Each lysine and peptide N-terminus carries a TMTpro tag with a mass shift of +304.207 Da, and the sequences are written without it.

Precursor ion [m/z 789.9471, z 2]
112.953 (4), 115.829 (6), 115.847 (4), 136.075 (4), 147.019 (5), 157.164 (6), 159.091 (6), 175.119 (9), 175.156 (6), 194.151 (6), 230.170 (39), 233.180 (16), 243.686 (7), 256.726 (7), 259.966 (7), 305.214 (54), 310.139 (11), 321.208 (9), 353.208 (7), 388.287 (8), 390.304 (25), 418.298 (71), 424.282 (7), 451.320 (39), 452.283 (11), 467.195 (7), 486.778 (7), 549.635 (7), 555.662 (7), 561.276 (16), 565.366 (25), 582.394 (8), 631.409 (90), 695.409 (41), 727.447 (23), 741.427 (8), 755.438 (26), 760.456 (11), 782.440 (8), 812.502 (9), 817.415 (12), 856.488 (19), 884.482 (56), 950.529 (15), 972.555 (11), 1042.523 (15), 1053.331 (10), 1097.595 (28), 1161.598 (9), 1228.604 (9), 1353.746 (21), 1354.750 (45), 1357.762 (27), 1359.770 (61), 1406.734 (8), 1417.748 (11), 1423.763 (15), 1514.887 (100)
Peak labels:
y1 +K	451.32
y3 +PM(ox)	695.41
y6 +FW(kyn)E	1161.60
b1 +L	418.30
b2 +F	565.37
b3 +W(kyn)	755.44
b4 +E	884.48
y3-CH4SO	631.41
y4-CH4SO	760.46
y5-CH4SO	950.53
y6-CH4SO	1097.60
a1	390.30
a3	727.45
a4	856.49
internal-FW(kyn)E	467.20
Imm-W	159.09
cleaved tag	305.21
Possible sequences:
- LFW(kyn)EPM(ox)K [moderate]
- LFW(kyn)EP(ox)MK [very weak]
Protein's organism: Mus musculus

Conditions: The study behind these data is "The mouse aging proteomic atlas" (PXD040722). Sample species: Mus musculus. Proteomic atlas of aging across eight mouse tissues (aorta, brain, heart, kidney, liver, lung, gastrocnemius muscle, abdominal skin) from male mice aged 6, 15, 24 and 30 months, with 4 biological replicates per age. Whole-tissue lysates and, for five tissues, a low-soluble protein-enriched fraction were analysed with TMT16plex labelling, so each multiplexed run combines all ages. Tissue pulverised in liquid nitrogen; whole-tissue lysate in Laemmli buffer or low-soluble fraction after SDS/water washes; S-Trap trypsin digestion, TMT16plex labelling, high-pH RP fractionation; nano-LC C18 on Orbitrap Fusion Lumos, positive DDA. Sample conditions: strain: C57BL/6J; genotype: wild type; mixed in run: ages 6, 15, 24 and 30 months. Cleavage enzyme: trypsin. The measurements were made on Orbitrap Fusion Lumos.